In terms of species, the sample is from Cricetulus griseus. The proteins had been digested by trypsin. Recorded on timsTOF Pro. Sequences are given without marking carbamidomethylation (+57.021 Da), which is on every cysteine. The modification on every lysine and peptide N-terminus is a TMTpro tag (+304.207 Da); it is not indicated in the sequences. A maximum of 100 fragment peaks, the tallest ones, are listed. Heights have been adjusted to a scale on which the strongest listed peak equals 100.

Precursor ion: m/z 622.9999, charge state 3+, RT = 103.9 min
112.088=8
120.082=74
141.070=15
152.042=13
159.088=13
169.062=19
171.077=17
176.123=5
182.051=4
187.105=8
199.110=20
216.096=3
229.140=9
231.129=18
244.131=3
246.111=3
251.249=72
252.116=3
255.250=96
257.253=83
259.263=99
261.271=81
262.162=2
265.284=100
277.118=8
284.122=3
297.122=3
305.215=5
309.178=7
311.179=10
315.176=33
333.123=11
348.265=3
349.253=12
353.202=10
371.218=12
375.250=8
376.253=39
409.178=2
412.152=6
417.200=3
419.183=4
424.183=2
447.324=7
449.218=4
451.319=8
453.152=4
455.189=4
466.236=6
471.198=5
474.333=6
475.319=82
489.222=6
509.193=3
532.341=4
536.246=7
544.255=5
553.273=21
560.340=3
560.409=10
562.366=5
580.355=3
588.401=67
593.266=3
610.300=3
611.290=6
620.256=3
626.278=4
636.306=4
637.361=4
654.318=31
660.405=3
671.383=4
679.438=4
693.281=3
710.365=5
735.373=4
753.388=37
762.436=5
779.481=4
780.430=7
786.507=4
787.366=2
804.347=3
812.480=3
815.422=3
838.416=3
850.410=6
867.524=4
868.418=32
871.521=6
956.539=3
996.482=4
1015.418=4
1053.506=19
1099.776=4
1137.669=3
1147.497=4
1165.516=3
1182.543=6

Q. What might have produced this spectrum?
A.
1) AVLPEGQDVTSGFSR (confidence 99%)

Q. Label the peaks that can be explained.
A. 112.088 -> immonium R-17 | 120.082 -> immonium F | 284.122 -> int. PEG | 305.215 -> whole tag | 376.253 -> b1 | 447.324 -> a2 | 449.218 -> y4-17 | 466.236 -> y4 | 475.319 -> b2 | 536.246 -> y5-17 | 553.273 -> y5 | 560.409 -> a3 | 588.401 -> b3 | 626.278 -> int. PEGQDV | 636.306 -> y6-18 | 654.318 -> y6 | 735.373 -> y7-18 | 753.388 -> y7 | 850.410 -> y8-18 | 868.418 -> y8 | 871.521 -> b6 | 996.482 -> y9 | 1053.506 -> y10 | 1165.516 -> y11-17 | 1182.543 -> y11

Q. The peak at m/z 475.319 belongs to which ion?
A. You are looking at b2 at m/z 475.319, which corresponds to the first 2 residues (AV), charge 1+.